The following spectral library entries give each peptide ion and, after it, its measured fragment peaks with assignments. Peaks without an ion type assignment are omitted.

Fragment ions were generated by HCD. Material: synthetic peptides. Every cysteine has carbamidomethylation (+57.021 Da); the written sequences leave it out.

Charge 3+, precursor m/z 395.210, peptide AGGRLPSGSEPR
129.066 5 b2
175.119 1 y1
228.140 2 b5²⁺
255.145 2 y2-NH3
271.151 1 internal GGR
272.172 27 y2
276.666 4 b6²⁺
311.177 1 b7-H2O²⁺
320.182 2 b7²⁺
342.188 3 b4
365.180 3 y7²⁺
383.204 2 y3-H2O
384.235 1 internal GGRL
389.207 6 prec-H2O³⁺
401.214 3 y3
427.277 3 a5
455.272 11 b5
488.247 5 y4
519.278 7 y10-H2O²⁺
528.283 28 y10²⁺
545.268 17 y5
547.789 25 y11-H2O²⁺
556.794 100 y11²⁺
614.289 2 y6-H2O
632.300 12 y6
639.357 2 b7
696.379 2 b8
729.353 2 y7
Confidence: 0.99